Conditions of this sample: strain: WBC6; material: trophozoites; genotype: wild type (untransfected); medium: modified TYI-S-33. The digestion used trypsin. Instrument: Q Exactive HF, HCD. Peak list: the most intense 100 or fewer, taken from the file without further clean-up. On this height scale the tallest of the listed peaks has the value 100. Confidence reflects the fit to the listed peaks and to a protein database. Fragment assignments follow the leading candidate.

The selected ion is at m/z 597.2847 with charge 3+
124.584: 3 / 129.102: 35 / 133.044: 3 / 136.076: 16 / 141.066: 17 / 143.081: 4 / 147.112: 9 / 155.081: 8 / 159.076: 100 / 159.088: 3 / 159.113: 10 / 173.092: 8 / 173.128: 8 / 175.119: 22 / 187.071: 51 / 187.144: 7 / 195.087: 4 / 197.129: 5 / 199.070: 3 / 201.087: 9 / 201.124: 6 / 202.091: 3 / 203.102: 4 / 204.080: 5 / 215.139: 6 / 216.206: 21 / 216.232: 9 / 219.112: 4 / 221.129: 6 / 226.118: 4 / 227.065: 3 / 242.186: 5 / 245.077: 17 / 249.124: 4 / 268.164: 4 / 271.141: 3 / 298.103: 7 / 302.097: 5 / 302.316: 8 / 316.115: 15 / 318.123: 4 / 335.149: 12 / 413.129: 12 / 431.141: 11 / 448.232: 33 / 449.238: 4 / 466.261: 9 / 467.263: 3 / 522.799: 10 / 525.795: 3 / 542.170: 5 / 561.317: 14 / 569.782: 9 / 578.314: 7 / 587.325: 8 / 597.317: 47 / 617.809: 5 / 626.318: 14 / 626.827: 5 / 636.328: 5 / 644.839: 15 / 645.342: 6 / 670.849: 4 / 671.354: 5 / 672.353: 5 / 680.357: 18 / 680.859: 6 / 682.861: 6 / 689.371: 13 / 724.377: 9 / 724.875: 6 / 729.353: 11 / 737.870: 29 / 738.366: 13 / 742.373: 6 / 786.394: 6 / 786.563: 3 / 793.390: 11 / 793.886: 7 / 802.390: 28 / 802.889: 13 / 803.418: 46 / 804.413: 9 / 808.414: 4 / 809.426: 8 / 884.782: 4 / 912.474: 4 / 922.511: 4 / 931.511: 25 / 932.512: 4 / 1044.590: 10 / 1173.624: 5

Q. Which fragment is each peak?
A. y1 +R (175.119), y2 +C[+57.0215] (335.149), y3 +L (448.232), y4 +I (561.317), y5 +Q (689.371), y6 +N (803.418), y7 +K (931.511), y7++ (466.261), y8 +L (1044.590), y8++ (522.799), y9 +E (1173.624), y9++ (587.325), y10++ +D (644.839), y11++ +A (680.357), y12++ +D (737.870), y13++ +E (802.390), b2 +DA (187.071), b3 +E (316.115), b4 +D (431.141), y2-NH3 (318.123), y5-NH3 (672.353), y6-NH3 (786.394), y9-H2O++ (578.314), y10-NH3++ (636.328), y11-H2O++ (671.354), y12-NH3++ (729.353), y13-H2O++ (793.390), b3-H2O (298.103), b4-H2O (413.129), a2 (159.076), internal AE-CO (173.092), internal AE (201.087), internal ED-H2O (227.065), internal LK (242.186), internal ED (245.077), internal DAD (302.097), immonium C(cam) (133.044), y3 13C (449.238), y10++ 13C (645.342), y11++ 13C (680.859), y12++ 13C (738.366), y13-H2O++ 13C (793.886), y13++ 13C (802.889), y7 13C (932.512)

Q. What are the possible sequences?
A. DAEDADELKNQILC[+57.0215]R
Reliability: 99%

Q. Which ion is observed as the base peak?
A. Peak m/z 159.076 -> a2: the first 2 residues (DA), charge 1+, minus CO.

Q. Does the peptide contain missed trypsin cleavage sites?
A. It contains 1, located after K9.

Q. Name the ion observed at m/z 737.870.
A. For m/z 737.870, the assignment is y12++: the last 12 residues (DADELKNQILCR), charge 2+.